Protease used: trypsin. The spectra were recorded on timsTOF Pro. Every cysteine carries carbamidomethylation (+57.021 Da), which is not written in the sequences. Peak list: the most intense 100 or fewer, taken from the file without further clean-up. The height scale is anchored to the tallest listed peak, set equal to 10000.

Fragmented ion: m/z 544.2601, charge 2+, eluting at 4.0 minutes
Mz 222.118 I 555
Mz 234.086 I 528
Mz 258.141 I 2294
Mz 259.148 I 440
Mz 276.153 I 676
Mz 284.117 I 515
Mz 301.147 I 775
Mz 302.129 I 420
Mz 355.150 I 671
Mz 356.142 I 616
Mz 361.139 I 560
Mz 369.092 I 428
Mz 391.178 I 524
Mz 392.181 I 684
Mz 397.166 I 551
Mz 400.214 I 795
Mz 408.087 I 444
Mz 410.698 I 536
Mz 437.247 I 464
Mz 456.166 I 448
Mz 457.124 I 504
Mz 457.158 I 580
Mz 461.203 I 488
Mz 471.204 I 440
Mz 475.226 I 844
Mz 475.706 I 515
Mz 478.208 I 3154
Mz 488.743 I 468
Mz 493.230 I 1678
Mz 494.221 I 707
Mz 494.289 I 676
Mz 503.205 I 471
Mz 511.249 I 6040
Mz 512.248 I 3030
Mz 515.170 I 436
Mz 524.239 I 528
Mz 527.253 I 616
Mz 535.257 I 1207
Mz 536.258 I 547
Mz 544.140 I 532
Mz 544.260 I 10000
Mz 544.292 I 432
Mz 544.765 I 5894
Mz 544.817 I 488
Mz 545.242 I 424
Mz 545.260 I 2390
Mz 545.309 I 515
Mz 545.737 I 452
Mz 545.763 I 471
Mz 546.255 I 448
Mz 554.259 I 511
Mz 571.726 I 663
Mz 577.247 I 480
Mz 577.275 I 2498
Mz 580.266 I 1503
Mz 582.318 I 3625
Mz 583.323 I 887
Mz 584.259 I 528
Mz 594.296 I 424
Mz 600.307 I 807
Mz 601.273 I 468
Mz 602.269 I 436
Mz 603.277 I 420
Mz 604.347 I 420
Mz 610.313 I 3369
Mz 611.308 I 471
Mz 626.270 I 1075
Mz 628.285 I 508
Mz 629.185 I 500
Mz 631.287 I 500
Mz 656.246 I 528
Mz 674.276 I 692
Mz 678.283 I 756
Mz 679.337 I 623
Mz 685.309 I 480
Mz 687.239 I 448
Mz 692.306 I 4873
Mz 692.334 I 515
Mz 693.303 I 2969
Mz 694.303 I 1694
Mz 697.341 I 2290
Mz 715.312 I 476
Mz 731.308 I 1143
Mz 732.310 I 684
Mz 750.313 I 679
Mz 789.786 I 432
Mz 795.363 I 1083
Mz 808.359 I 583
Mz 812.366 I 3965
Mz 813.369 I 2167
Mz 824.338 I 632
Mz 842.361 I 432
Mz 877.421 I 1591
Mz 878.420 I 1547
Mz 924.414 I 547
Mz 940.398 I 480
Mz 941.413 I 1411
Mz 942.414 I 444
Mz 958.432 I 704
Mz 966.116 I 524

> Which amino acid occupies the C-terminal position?
The residue is lysine (K).

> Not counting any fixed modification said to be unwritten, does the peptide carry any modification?
The answer is yes: cyclisation to pyroglutamate on the N-terminus.

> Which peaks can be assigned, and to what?
276.153 (y2) | 391.178 (y3) | 478.208 (y4) | 577.275 (y5) | 692.306 (y6) | 410.698 (y7^2) | 877.421 (y8) | 488.743 (y9^2) | 511.249 (b5) | 610.313 (b6) | 697.341 (b7) | 812.366 (b8) | 941.413 (b9) | 471.204 (b9^2) | 258.141 (y2-H2O) | 493.230 (b5-H2O) | 494.221 (b5-NH3) | 679.337 (b7-H2O) | 795.363 (b8-NH3) | 582.318 (a6) | 535.257 (precursor-H2O^2) | 544.260 (precursor^2) | 301.147 (int. GKD) | 302.129 (int. DVS) | 400.214 (int. VGKD) | 512.248 (b5 iso1) | 544.765 (precursor^2 iso1) | 583.323 (a6 iso1) | 693.303 (y6 iso1) | 694.303 (y6 iso2) | 813.369 (b8 iso1) | 878.420 (y8 iso1) | 942.414 (b9 iso1)

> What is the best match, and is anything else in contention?
(pyro)-EVGKDVSDEK (confidence 90%)

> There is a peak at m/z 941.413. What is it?
The annotation at m/z 941.413 is b9, which stands for the first 9 residues (EVGKDVSDE), charge 1+.

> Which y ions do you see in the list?
y2, y3, y4, y5, y6, y7, y8 and y9.

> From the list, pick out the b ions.
b5, b6, b7, b8 and b9.